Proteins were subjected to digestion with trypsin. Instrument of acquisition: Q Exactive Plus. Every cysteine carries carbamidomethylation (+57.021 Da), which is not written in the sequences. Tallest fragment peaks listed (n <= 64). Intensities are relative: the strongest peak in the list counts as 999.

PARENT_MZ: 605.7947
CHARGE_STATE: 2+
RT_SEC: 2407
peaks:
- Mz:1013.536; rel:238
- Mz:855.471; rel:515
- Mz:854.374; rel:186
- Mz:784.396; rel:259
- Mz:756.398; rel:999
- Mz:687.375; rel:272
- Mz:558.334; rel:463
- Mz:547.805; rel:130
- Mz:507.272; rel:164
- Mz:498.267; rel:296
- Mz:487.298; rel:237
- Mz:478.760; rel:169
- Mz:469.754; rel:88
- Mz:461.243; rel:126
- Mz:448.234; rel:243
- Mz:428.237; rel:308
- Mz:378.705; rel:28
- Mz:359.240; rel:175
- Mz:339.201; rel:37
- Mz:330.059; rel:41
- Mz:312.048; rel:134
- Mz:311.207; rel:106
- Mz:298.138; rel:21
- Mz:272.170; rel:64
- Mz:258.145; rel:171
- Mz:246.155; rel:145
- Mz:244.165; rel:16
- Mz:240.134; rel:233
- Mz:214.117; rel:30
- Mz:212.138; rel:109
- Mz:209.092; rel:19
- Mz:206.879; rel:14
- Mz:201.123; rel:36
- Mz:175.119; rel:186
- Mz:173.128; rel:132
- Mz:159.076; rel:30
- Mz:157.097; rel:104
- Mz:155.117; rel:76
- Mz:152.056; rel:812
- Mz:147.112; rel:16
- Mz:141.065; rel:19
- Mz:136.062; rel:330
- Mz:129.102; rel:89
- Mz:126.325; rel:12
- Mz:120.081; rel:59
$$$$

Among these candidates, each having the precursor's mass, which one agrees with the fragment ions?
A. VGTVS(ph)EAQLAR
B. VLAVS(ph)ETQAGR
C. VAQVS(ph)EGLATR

Candidate A, VGTVS(ph)EAQLAR.

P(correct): 99%
Peak annotations: 129.102: a2, 141.065: int. GT-H2O, 157.097: b2, 159.076: int. GT, 173.128: int. TV-CO, 175.119: y1, 201.123: int. TV, 240.134: b3-H2O, 246.155: y2, 258.145: b3, 339.201: b4-H2O, 359.240: y3, 378.705: y7-H3PO4++, 428.237: y8-H3PO4++, 478.760: y9-H3PO4++, 487.298: y4, 507.272: y10-H3PO4++, 558.334: y5, 687.375: y6, 756.398: y7-H3PO4, 854.374: y7, 855.471: y8-H3PO4, 1013.536: y10-H3PO4